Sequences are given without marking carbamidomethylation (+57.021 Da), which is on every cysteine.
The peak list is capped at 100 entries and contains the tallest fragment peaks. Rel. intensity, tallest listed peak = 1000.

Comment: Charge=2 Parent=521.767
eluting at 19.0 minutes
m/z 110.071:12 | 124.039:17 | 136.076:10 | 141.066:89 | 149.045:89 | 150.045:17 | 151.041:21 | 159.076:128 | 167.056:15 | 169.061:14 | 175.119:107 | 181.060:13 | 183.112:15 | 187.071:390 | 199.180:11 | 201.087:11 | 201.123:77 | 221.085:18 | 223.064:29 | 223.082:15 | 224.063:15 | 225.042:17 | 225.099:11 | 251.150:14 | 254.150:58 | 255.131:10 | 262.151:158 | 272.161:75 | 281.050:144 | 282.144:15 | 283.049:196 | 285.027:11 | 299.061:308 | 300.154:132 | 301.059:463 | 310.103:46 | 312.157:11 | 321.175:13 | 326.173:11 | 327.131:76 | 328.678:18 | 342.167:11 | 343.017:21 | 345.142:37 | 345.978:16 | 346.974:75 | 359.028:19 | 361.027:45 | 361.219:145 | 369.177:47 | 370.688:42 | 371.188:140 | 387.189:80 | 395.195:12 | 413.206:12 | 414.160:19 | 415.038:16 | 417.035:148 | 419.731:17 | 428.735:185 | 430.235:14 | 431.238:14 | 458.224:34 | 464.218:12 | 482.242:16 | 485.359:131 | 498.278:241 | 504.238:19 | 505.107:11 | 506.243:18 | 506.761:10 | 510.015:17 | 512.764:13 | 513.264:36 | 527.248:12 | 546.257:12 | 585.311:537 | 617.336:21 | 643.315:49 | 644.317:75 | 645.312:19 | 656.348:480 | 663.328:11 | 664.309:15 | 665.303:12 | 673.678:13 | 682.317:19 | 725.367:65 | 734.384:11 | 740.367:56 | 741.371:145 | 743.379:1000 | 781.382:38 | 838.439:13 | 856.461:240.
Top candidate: GEISASHVSR, probability 99%
Calculated monoisotopic mass: 1041.5203 Da | From protein: Ropporin-1A (ROPN1, Q9HAT0) | Organism: Homo sapiens | Measured neutral mass: 1041.519 Da | Stretches of unproven order: G1-E2
Fragment ions: 743.379 y7; 585.311 y5; 656.348 y6; 187.071 b2; 498.278 y4; 856.461 y8; 428.735 y8++; 262.151 y2; 361.219 y3; 300.154 b3; 159.076 a2; 175.119 y1; 387.189 b4; 201.123 internal-IS; 272.161 a3; 725.367 y7-H2O; 369.177 b4-H2O; 781.382 b8; 458.224 b5; 682.317 b7; 328.678 y6++; 419.731 y8-H2O++; 664.309 b7-H2O; 183.112 internal-IS-H2O; 282.144 b3-H2O; 169.061 b2-H2O; 512.764 prec-H2O++; 527.248 b6-H2O; 110.071 H immonium; 225.099 internal-SH

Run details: The sample comes from Homo sapiens. These are HCD spectra.